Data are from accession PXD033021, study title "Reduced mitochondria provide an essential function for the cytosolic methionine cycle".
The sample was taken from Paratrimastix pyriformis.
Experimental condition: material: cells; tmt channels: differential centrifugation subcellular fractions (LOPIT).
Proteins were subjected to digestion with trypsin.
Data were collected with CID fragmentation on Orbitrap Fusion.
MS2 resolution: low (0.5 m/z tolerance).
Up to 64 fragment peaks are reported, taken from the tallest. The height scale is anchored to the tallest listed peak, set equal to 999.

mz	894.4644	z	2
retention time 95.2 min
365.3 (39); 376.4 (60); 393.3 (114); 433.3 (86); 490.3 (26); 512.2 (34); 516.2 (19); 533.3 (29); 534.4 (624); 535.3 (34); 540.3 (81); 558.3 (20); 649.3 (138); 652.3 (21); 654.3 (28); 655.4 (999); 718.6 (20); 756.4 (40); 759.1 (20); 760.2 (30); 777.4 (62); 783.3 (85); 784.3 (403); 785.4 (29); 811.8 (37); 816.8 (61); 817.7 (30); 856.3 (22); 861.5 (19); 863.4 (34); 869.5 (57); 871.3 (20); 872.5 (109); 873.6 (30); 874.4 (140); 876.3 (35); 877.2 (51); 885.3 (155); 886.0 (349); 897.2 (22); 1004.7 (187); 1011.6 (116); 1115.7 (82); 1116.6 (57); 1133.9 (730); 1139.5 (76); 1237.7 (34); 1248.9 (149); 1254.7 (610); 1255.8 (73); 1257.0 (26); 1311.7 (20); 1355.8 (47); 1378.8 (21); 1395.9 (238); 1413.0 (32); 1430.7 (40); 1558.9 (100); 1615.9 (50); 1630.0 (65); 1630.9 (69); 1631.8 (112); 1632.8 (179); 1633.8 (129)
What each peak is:
a(1) 365.3
y(1) 376.4
b(1) 393.3
y(2) 433.3
a(2) 512.2
y(3)-H2O 516.2
y(3) 534.4
y(3) iso1 535.3
b(2) 540.3
y(4) 649.3
b(3) 655.4
a(4) 756.4
y(5) 777.4
b(4) 784.3
b(4) iso1 785.4
a(5) 869.5
y(6)-NH3 874.4
precursor-H2O++ 885.3
y(7) 1004.7
b(6) 1011.6
y(8)-H2O 1115.7
y(8) 1133.9
b(7) 1139.5
b(8)-NH3 1237.7
y(9) 1248.9
b(8) 1254.7
b(8) iso1 1255.8
b(9) 1355.8
y(10)-NH3 1378.8
y(10) 1395.9
Suggested sequence: [+229.1629]-YFDEINQDTGK[+229.1629] [secure]
Mods: a TMT 6/10/11-plex tag on the N-terminus and a TMT 6/10/11-plex tag on K11; Molecular formula: C74[13C]8H124N16[15N]2O26; Precursor error: -0.0 ppm; Intensity explained: 73%; Protein: Eukaryotic peptide chain release factor subunit 1 (PAPYR_376, A0ABQ8UVJ1); Taxon: Paratrimastix pyriformis; Neutral mass: 1786.914 Da